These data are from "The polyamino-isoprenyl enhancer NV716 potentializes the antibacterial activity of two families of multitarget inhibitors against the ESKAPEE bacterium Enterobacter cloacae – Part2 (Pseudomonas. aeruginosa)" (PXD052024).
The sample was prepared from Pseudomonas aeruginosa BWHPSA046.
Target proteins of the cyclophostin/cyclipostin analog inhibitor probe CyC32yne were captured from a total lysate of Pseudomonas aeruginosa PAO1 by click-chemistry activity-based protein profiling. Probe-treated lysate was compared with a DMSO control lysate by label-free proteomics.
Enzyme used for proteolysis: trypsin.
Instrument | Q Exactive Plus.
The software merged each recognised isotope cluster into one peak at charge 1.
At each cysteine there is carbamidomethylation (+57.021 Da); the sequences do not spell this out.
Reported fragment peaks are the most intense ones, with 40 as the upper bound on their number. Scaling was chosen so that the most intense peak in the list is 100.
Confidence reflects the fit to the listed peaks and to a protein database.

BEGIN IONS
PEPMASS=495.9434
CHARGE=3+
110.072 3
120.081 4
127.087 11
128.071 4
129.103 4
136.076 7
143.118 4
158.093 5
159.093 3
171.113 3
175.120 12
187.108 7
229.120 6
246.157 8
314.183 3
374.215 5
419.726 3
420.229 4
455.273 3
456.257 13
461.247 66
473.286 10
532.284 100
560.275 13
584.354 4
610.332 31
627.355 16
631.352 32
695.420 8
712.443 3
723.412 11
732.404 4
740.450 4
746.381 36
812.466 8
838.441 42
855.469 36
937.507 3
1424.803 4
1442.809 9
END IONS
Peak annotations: 175.12 y1+ | 246.16 y2+ | 374.22 y3+ | 461.25 y4+ | 532.28 y5+ | 631.35 y6+ | 746.38 y7+ | 456.26 b4+ | 627.36 b5+ | 314.18 b5++ | 740.45 b6+ | 855.47 b7+ | 158.09 y1-NH3+ | 610.33 b5-NH3+ | 723.41 b6-NH3+ | 838.44 b7-NH3+ | 419.73 b7-NH3++ | 937.51 b8-NH3+ | 712.44 a6+ | 143.12 internal VA-CO | 171.11 internal VA | 229.12 internal LD
Proposed peptides:
* GRIEK(carb)LDVASQAR 0.90
PTMs: carbamylation on K5; Elemental formula: C61H108N22O21; Calculated monoisotopic mass: 1484.8059 Da; Share of listed intensity explained: 80%; Backbone bonds with an ion: 9 of 12; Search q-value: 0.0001; Source protein: ATP synthase subunit alpha (atpA, Q9HT18); Location: 15-27